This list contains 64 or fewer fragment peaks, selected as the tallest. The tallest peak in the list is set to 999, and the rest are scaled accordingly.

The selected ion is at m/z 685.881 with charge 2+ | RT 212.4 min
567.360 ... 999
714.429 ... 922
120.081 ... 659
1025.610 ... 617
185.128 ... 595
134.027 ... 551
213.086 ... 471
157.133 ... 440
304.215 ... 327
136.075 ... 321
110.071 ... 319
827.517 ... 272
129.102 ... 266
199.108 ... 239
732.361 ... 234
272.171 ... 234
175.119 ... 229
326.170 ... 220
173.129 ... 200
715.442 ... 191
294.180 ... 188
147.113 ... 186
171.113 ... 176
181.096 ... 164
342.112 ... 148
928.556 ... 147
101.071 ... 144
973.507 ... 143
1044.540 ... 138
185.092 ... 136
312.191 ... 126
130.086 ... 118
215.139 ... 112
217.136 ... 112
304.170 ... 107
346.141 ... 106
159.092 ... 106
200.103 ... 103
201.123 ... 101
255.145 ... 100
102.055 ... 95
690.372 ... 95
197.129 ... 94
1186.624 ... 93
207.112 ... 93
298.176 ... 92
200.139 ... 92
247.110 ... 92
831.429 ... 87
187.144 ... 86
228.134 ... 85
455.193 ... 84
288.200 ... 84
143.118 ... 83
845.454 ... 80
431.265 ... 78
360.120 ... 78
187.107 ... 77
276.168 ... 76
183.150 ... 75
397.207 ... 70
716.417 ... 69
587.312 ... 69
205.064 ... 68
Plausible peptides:
1. ALC[+58.0055]PTIFPVVPR | 99%
Modified residues: carboxymethylation on C3
Theoretical neutral mass: 1369.7428 Da
Explained intensity: 53%
Bonds covered: 8 of 11
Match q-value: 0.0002
Protein: Long-chain-fatty-acid--CoA ligase (ACSL6, U3D011)
Protein positions: 382-393
Species: Callithrix jacchus
Measured neutral mass: 1369.747 Da
Order not shown by the fragments: A1-L2, P8-V10
Peak assignments: 175.119: y1 +R, 272.171: y2 +P, 567.360: y5 +PVV, 714.429: y6 +F, 827.517: y7 +I, 928.556: y8 +T, 1025.610: y9 +P, 1186.624: y10 +C[+58.0055], 185.128: b2 +AL, 346.141: b3 +C[+58.0055], 255.145: y2-NH3, 157.133: a2, 171.113: int. PT-CO, 181.096: int. PT-H2O, 187.144: int. TI-CO, 197.129: int. PV, 199.108: int. PT, 215.139: int. TI, 294.180: int. PTI-H2O, 312.191: int. PTI, 342.112: int. C[+58.0055]PT-H2O, 360.120: int. C[+58.0055]PT, 120.081: F immonium

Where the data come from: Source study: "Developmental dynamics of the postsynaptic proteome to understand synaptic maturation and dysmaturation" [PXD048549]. Species in the dataset: Callithrix jacchus and Mus musculus. Sample details: health: normal; time: adult; extract: postsynaptic density fraction. The peptides result from digestion with trypsin. Acquisition: HCD on Q Exactive HF-X.